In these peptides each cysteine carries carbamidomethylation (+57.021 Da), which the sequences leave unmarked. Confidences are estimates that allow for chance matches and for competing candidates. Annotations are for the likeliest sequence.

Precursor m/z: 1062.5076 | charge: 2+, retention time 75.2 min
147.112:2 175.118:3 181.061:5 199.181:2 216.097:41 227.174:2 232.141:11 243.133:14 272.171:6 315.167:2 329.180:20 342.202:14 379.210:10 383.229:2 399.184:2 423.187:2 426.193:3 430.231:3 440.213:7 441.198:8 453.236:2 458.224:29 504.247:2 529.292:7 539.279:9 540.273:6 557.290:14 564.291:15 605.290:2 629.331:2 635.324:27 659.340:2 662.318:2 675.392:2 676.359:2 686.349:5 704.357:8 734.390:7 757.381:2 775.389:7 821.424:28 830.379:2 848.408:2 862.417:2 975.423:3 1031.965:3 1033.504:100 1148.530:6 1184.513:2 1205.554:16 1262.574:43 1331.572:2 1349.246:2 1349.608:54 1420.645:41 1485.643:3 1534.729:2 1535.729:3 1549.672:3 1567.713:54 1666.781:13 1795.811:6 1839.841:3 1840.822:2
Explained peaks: y(1) +R 175.118, y(2) +G 232.141, y(3) +F 379.210, y(5) +GQ 564.291, y(6) +A 635.324, y(7) +V 734.390, y(8) +S 821.424, y(10) +PD 1033.504, y(11) +D 1148.530, y(12) +G 1205.554, y(13) +G 1262.574, y(14) +S 1349.608, y(15) +A 1420.645, y(16) +F 1567.713, y(17) +V 1666.781, y(18) +E 1795.811, b(2) +SQ 216.097, b(3) +L 329.180, b(4) +E 458.224, b(5) +V 557.290, b(6) +F 704.357, b(7) +A 775.389, b(8) +S 862.417, b(4)-H2O 440.213, b(4)-NH3 441.198, b(5)-H2O 539.279, b(6)-H2O 686.349, b(7)-H2O 757.381, a(4) 430.231, internal-LE 243.133, internal-SVAG 315.167, internal-LEV 342.202, internal-PDSV 399.184
Match: SQLEVFASGGDPDSVAGQFGR
Probability correct: 99%
Next best: -
Modified residues: none; Calculated mass: 2122.9920 Da; Cleavages seen: 17 of 20; Organism: Nasonia vitripennis; Precursor neutral mass: 2123.001 Da; Residues whose order the peaks leave open: S1-Q2, P12-D13, G17-Q18

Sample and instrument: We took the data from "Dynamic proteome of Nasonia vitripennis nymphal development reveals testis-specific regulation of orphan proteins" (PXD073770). Origin (species): Nasonia vitripennis. Digestion was done with trypsin. Source instrument: Q Exactive HF.